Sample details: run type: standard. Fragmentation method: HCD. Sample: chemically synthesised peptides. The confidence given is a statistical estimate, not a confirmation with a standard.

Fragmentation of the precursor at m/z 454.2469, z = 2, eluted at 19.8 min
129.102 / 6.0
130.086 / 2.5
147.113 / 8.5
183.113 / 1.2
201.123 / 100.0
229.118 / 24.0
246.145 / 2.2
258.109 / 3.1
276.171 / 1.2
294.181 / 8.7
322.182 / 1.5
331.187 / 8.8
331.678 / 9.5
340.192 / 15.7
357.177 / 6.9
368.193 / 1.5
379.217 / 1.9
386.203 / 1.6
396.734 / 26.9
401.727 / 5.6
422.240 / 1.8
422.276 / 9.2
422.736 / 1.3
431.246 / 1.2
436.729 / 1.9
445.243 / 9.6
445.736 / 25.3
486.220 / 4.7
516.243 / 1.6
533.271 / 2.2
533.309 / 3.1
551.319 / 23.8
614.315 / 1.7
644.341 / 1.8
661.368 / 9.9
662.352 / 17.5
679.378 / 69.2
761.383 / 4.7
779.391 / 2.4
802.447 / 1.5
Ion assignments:
y1: 147.113
y2: 294.181
y3: 422.276
y4: 551.319
y5: 679.378
y5^2+: 340.192
y6^2+: 396.734
b2: 229.118
b3: 357.177
b4: 486.220
b5: 614.315
b6: 761.383
y1-H2O: 129.102
y1-NH3: 130.086
y2-H2O: 276.171
y4-H2O: 533.309
y5-H2O: 661.368
y5-NH3: 662.352
y5-H2O^2+: 331.187
y5-NH3^2+: 331.678
a2: 201.123
prec-H2O^2+: 445.243
prec-NH3^2+: 445.736
int. QE: 258.109
int. QEK-H2O: 368.193
int. QEK: 386.203
int. QEKF: 533.271
Possible sequences:
1. DIQEKFK: 99%
Mods: none
Elemental formula: C41H66N10O13
Theoretical neutral mass: 906.4811 Da
Explained intensity: 94%
Bonds covered: 6 of 6
Neutral mass: 906.479 Da
Residues the ladder does not order: none